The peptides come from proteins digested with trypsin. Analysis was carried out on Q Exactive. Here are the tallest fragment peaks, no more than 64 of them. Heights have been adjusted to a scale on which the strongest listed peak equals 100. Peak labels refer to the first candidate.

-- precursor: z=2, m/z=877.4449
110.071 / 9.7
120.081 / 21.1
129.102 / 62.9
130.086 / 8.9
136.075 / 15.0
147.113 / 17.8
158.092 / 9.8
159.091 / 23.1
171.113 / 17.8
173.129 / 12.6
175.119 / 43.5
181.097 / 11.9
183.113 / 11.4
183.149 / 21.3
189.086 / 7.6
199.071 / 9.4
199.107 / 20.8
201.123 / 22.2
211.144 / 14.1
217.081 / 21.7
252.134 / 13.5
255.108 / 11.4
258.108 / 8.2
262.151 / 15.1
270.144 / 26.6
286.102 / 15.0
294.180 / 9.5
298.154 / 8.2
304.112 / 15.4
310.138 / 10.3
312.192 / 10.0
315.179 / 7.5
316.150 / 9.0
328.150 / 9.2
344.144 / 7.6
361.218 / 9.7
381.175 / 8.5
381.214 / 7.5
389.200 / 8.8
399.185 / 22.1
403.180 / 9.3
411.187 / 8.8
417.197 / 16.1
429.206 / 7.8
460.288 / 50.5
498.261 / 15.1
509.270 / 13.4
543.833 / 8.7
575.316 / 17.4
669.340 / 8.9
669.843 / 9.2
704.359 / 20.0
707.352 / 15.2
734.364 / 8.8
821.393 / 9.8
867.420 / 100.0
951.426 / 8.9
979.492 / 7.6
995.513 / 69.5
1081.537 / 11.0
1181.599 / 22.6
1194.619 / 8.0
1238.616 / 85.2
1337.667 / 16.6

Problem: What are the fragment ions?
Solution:
136.075 → Y immonium
158.092 → y1-NH3+
159.091 → W immonium
173.129 → a2+
175.119 → y1+
183.113 → b2-H2O+
189.086 → internal SE-CO
199.071 → internal SE-H2O
201.123 → b2+
217.081 → internal SE
262.151 → y2+
270.144 → b3-H2O+
286.102 → internal SSE-H2O
304.112 → internal SSE
315.179 → internal WK
316.150 → internal SEV
344.144 → internal EDV
361.218 → y3+
389.200 → a4+
399.185 → b4-H2O+
403.180 → internal SSEV
417.197 → b4+
460.288 → y4+
498.261 → y8++
575.316 → y5+
669.340 → y11++
669.843 → y11++ iso1
704.359 → y6+
867.420 → y7+
995.513 → y8+
1181.599 → y9+
1238.616 → y10+

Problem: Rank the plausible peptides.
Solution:
  LSSEVGWKYEDVVSR: firm

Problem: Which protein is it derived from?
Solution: Large ribosomal subunit protein uL13 (crp-46, Q9P720), residues 143 to 157 (other genes whose proteins hold it: 1).